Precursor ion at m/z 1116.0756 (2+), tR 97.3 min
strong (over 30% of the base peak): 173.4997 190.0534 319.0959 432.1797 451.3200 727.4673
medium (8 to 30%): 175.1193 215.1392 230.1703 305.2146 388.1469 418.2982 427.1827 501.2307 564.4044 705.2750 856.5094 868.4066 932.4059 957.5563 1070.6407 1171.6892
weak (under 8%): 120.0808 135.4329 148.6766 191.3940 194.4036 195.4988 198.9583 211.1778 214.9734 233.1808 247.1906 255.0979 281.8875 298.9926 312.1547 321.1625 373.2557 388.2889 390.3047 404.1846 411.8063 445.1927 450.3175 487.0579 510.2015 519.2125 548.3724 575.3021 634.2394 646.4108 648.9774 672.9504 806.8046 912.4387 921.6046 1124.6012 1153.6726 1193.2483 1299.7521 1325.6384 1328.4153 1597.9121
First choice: [+42.0106]-M[+15.9949]ELSDANLQTLTEYLK[+304.2071], 99%
Modifications: acetylation on the N-terminus, oxidation on M1 and a TMTpro tag on K16
Elemental formula: C91[13C]7H160N20[15N]2O34S
Theoretical neutral mass: 2230.1364 Da
Share of listed intensity explained: 56%
Cleavages seen: 14 of 15
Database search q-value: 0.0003
Protein: Exportin-2 (Cse1l, A0ABK0L107)
Observed mass: 2230.137 Da
Residues whose order the peaks leave open: N7-L8
Interpreted peaks: b(1) 190.05; internal-TL 215.14; b(2)-CH4SO 255.10; tag ion 305.21; b(2) 319.10; internal-SDAN 388.15; a(3) 404.18; b(3) 432.18; internal-ELSD 445.19; y(1) 451.32; b(4) 519.21; y(2) 564.40; b(5) 634.24; b(6) 705.28; y(3) 727.47; y(4) 856.51; b(8)-CH4SO 868.41; b(8) 932.41; y(5) 957.56; y(6) 1070.64; y(7)-H2O 1153.67; y(7) 1171.69; y(8) 1299.75; y(11) 1597.91

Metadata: Sample origin: Rattus norvegicus. Sample details: material: whole brain. enzyme=trypsin. Acquisition: HCD on Orbitrap Fusion.